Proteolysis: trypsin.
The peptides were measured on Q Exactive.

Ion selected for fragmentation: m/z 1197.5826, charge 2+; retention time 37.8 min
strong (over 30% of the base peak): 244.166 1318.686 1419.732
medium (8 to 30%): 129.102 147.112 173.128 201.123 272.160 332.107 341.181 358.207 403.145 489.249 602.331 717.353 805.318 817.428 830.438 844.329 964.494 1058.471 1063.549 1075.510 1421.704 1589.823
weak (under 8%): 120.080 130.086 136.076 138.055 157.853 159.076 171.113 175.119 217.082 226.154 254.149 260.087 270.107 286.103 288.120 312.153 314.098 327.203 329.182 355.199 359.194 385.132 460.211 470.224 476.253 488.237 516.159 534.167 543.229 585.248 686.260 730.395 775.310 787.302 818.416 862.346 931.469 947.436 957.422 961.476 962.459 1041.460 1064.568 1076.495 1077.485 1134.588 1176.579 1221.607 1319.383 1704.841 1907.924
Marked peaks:
- 120.080: imm(F)
- 129.102: y1-18
- 130.086: y1-17
- 147.112: y1
- 159.076: AS internal
- 171.113: GL internal
- 173.128: a2
- 201.123: b2
- 217.082: SE internal
- 226.154: y2-18
- 244.166: y2
- 254.149: b3-18
- 260.087: SDG internal
- 270.107: ASE-18 internal
- 272.160: b3
- 288.120: ASE internal
- 314.098: SED-18 internal
- 329.182: SQI internal
- 332.107: SED internal
- 341.181: b4-18
- 355.199: PSAV internal
- 358.207: y3
- 359.194: b4
- 403.145: ASED internal
- 470.224: b5-18
- 476.253: FSQI internal
- 488.237: b5
- 489.249: y4
- 585.248: b6-18
- 602.331: y5
- 730.395: y6
- 787.302: b8-18
- 805.318: b8
- 817.428: y7
- 844.329: b9-18
- 862.346: b9
- 957.422: b10-18
- 964.494: y8
- 1058.471: b11-18
- 1063.549: y9
- 1076.495: b11
- 1134.588: y10
- 1221.607: y11
- 1318.686: y12
- 1419.732: y13
- 1589.823: y15
- 1704.841: y16
ID: SLASEDSDGLTPSAVFSQIMNPK, firm
Mods: none | Calculated mass: 2393.1421 Da | Error: +3.6 ppm | Intensity explained: 82%